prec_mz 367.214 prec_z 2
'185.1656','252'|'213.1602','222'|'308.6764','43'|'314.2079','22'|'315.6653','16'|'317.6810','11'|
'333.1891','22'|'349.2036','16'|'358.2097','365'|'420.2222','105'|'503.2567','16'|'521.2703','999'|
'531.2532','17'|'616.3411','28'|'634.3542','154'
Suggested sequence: TVLSSAR (prob. 0.70); else VTLSSAR (prob. 0.15)
The order of two neighbouring residues is in doubt.
Peak assignments, assuming the first:
314.2079 → b3+
333.1891 → y3+
358.2097 → parent-H2O++
420.2222 → y4+

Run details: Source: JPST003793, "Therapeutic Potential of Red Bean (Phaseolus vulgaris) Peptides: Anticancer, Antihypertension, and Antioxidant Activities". Sample from Homo sapiens. Sample conditions: strain: Caco-2 (colon adenocarcinoma); material: cells; treatment: RB-8 peptide (LIIPATSTKFL); dose: 490.625 µg/mL; time: 24 h; medium: DMEM with 10% fetal bovine serum; method: nanoLC-Q-TOF shotgun proteomics. Cleaved with trypsin.